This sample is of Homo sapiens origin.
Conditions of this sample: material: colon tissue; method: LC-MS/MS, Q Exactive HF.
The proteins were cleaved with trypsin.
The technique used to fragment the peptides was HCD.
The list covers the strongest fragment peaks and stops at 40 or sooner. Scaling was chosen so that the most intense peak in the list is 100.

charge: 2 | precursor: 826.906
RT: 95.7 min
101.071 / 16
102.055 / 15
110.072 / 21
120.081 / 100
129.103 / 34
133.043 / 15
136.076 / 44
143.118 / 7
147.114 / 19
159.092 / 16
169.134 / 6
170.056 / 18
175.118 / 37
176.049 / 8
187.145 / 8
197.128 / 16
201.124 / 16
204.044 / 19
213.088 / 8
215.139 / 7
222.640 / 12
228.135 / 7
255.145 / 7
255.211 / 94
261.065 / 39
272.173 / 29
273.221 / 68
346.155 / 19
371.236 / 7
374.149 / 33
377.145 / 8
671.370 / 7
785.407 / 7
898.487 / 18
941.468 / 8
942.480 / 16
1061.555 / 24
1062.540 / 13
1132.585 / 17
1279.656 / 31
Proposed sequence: [Carbamyl]-C[Carbamidomethyl]GIFAYLNYHVPR
Estimated confidence: 99%
Mods: carbamylation on the N-terminus and carbamidomethylation on C1
Chemical formula: C76H109N21O19S
Share of listed intensity explained: 57%
Protein's organism: Homo sapiens
Observed mass: 1651.797 Da
Order taken from the database: Y9-H10
Peak assignments: imm F = 120.081; imm Y = 136.076; b2 = 261.065; y1 = 175.118; b3 = 374.149; y10 = 1279.656; y2 = 272.173; y8 = 1061.555; imm H = 110.072; b1 = 204.044; a3 = 346.155; y7 = 898.487; y9 = 1132.585; int. VP = 197.128; imm C(cam) = 133.043; a1 = 176.049; y6 = 785.407; y2-NH3 = 255.145; y5 = 671.370; int. LN = 228.135; y3 = 371.236; int. VP-CO = 169.134